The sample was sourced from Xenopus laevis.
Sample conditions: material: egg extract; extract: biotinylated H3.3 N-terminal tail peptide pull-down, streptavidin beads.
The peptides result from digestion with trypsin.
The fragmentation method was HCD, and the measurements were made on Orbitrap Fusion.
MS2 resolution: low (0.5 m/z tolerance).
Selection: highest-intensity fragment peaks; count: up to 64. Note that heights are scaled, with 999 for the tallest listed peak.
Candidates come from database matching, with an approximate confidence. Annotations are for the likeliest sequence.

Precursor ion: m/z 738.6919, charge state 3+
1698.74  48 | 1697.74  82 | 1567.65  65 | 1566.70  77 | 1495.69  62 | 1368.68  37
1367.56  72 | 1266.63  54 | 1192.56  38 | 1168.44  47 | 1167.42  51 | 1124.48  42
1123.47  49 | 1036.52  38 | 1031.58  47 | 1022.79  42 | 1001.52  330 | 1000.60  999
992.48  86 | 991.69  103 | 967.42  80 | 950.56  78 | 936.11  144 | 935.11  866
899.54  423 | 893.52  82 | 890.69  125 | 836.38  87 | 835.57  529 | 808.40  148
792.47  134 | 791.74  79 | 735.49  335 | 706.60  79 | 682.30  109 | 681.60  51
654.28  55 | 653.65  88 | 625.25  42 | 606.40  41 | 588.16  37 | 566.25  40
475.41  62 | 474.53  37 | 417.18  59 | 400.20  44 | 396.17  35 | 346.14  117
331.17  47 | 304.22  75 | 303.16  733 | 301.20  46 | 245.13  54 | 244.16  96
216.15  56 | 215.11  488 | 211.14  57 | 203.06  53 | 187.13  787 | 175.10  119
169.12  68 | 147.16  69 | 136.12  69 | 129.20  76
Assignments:
175.10: y1 +R
303.16: y2 +Q
808.40: y6
1036.52: y8 +ID
1192.56: y9 +R
625.25: y10^2+ +G
653.65: y11^2+ +G
735.49: y12^2+ +Y
791.74: y13^2+ +I
835.57: y14^2+ +S
899.54: y15^2+ +Q
935.11: y16^2+ +A
1000.60: y17^2+ +M
215.11: b2 +TL
346.14: b3 +M
417.18: b4 +A
991.69: y17-18^2+
187.13: a2
890.69: y15-18^2+ or b16-17^2+
136.12: immonium Y
First choice: TLMAQSIYGGRIDNEFDQR (high, 99%)
Formula: C94H148N28O32S | Calculated monoisotopic mass: 2213.0535 Da | Mass error: +0.2 ppm | Cleavages seen: 13 of 18 | Precursor neutral mass: 2213.054 Da